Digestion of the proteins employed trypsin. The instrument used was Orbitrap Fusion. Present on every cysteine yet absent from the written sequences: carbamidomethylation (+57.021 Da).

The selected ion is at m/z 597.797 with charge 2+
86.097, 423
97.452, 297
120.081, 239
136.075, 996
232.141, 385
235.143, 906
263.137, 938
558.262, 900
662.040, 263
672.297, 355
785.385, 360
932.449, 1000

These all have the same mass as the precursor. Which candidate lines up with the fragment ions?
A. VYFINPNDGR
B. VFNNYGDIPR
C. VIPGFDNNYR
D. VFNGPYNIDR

A

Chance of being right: 0.99
Labelled peaks:
* 932.449 = y8
* 136.075 = Imm-Y
* 263.137 = b2
* 235.143 = a2
* 558.262 = y5
* 86.097 = Imm-L/I
* 232.141 = y2
* 785.385 = y7
* 672.297 = y6
* 120.081 = Imm-F